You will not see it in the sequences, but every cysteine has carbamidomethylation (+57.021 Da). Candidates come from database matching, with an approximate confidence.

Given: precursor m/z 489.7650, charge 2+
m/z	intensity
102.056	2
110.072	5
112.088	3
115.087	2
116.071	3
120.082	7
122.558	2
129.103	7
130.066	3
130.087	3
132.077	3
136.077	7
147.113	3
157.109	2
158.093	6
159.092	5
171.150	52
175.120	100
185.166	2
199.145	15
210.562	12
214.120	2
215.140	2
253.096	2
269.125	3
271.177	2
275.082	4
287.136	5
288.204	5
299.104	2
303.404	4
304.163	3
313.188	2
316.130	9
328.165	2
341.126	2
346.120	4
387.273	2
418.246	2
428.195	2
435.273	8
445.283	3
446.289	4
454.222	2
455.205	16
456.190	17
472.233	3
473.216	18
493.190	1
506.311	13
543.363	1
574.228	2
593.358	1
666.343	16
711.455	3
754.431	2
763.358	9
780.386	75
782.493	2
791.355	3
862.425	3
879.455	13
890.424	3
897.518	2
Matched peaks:
| m/z | ion |
|---|---|
| 175.120 | y1 |
| 780.386 | y6 |
| 171.150 | a2 |
| 473.216 | b4 |
| 456.190 | b4-NH3 |
| 455.205 | b4-H2O |
| 666.343 | y5 |
| 199.145 | b2 |
| 879.455 | y7 |
| 506.311 | y4 |
| 763.358 | y6-NH3 |
| 435.273 | y3 |
| 120.082 | imm F |
| 158.093 | y1-NH3 |
| 288.204 | y2 |
| 346.120 | int NCA |
| 275.082 | int NC |
| 862.425 | y7-NH3 |
| 112.088 | imm R-NH3 |
| 271.177 | y2-NH3 |
| 157.109 | y1-H2O |
| 214.120 | int VN |
| 313.188 | b3 |
| 418.246 | y3-NH3 |
| 493.190 | int NCAF |
First choice: VVNCAFLR (confident)
Error: +3.9 ppm | Explained intensity: 76% | Source protein: Serine/threonine-protein phosphatase Pgam5, mitochondrial (Pgam5, O46084) | Residues: 160-167 | Species: Drosophila melanogaster | Measured neutral mass: 977.515 Da

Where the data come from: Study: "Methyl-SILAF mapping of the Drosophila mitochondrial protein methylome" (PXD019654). The analysed material came from Drosophila melanogaster. The enzyme used for digestion was trypsin. The data were collected using HCD fragmentation.